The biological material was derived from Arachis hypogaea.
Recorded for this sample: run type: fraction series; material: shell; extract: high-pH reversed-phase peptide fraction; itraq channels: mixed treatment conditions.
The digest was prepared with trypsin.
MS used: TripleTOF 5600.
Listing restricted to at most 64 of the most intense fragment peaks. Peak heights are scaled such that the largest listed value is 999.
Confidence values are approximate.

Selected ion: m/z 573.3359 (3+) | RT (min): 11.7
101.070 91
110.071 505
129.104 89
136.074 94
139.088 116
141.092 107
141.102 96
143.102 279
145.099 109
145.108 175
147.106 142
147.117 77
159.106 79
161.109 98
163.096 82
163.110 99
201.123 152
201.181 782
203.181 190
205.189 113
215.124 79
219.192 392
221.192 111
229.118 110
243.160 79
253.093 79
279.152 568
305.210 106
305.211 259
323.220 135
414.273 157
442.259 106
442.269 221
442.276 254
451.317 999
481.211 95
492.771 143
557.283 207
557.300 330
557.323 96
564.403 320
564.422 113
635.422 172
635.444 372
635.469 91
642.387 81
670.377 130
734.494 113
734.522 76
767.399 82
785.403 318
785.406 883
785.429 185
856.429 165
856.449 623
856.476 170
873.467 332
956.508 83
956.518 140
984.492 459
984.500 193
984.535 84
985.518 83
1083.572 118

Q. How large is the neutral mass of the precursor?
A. 1716.986 Da, calculated as (m/z − 1.00728) × 3.

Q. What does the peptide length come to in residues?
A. 10 residues long.

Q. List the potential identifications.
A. [iTRAQ8plex]-HDLDAQVALK[iTRAQ8plex], confident

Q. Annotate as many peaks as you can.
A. y1+ (451.317) | b4+ (785.406) | b5+ (856.449) | b2++ (279.152) | H immonium (110.071) | y3+ (635.444) | b2+ (557.300) | y2+ (564.403) | intact tag (305.211) | b1+ (442.269) | b6+ (984.500) | a1+ (414.273) | int(DL-CO) (201.123) | b3+ (670.377) | b7+ (1083.572) | int(DL) (229.118) | Q immonium (101.070) | a6+ (956.508) | b4-H2O+ (767.399) | a3+ (642.387) | y4+ (734.522)

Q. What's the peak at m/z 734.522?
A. Assignment for m/z 734.522: y4+, i.e. the last 4 residues (VALK), charge 1+.

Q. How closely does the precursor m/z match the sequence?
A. The calculated m/z comes out at 573.3401, for an error of -7.3 ppm.